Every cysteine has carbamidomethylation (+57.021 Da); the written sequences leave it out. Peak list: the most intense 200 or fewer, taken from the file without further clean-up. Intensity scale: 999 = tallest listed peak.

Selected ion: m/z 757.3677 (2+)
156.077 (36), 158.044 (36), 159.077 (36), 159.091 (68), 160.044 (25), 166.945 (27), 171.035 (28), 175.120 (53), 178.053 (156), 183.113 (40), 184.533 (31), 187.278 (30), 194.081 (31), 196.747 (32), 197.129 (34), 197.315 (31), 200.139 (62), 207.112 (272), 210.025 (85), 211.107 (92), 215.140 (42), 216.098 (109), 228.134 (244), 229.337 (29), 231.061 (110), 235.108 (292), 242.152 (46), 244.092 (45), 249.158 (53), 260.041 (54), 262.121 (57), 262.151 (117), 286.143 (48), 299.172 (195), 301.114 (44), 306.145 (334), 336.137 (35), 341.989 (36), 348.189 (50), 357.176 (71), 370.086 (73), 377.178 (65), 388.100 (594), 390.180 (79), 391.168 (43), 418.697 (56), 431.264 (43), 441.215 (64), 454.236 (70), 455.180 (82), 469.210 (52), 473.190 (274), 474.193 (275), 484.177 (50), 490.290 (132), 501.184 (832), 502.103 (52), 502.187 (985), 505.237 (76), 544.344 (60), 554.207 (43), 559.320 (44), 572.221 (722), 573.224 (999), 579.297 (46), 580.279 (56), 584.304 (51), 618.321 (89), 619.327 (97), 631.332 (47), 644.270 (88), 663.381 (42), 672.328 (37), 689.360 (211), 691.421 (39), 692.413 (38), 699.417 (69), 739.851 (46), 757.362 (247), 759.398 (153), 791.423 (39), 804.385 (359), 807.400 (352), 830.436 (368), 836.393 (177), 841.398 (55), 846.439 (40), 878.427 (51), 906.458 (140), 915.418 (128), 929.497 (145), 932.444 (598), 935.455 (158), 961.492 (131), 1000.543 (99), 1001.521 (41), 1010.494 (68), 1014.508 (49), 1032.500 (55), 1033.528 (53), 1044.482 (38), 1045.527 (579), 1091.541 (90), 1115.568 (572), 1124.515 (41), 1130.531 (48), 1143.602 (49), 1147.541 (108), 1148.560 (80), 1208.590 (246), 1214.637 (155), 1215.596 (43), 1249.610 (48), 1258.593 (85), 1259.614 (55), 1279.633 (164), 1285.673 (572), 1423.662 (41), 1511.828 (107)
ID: SFAYLQDALQDSR
ID confidence: 99%
Mods: none | Formula: C66H100N18O23 | Protein: E3 ubiquitin-protein ligase TRIM71 (Trim71, Q1PSW8) | Location: 297-309 | Precursor neutral mass: 1512.721 Da | Residues the ladder does not order: S1-F2
Ions assigned:
  175.120 y1
  207.112 a2
  235.108 b2
  262.151 y2
  306.145 b3
  348.189 AYL internal
  357.176 LQD internal
  377.178 y3
  441.215 a4
  469.210 b4
  505.237 y4
  618.321 y5
  672.328 y6-17
  689.360 y6
  804.385 y7
  915.418 y8-17
  932.444 y8
  1045.527 y9
  1208.590 y10
  1279.633 y11

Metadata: The specimen is from Mus musculus. Conditions of this sample: strain: EGFP-SSC cell line; material: spermatogonial stem cell lysate; time: 48 h differentiation co-culture; extract: biotin-streptavidin peptide pull-down, on-bead digest. The proteins had been digested by trypsin. Mass spectrometer: Orbitrap Fusion Lumos. Processing: isotope clusters collapsed and converted to charge 1; other peaks left as measured.